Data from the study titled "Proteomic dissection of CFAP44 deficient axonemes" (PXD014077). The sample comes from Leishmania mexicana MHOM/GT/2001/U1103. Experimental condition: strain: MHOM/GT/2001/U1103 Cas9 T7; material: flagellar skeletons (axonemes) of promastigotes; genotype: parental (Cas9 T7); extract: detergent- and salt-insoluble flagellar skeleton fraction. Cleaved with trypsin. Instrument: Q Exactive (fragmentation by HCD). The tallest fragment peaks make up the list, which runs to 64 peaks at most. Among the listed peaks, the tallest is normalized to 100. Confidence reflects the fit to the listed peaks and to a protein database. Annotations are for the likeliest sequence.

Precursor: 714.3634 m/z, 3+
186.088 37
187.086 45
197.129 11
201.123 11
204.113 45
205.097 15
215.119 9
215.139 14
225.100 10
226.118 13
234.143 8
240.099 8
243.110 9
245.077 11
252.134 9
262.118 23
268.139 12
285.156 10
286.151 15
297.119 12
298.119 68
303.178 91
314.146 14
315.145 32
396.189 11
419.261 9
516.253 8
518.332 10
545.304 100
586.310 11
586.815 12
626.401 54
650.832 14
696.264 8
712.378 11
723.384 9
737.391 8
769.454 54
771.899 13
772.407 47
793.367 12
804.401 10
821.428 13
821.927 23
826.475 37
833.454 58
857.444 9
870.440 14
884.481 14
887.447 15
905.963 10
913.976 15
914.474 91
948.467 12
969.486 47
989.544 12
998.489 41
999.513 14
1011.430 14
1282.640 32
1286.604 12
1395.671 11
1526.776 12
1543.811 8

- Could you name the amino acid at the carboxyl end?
  Arginine, written R.

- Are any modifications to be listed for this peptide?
  No.

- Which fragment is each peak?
  y2 (303.178) | y4 (545.304) | y7 (887.447) | y9 2+ (586.310) | y10 2+ (650.832) | y12 2+ (771.899) | y13 2+ (821.428) | y15 2+ (913.976) | b2 (315.145) | b6 (712.378) | y2-NH3 (286.151) | y7-NH3 (870.440) | y10-H2O (1282.640) | y16-NH3 2+ (969.486) | b2-NH3 (298.119) | int. NAV (285.156) | int. QNA (314.146) | y9 2+ iso1 (586.815) | y13 2+ iso1 (821.927)

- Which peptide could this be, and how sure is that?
  WQNAVLEEQRLNDLEQR
Chance of being right: 99%

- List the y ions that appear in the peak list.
  y2, y4, y7, y9, y10, y12, y13 and y15.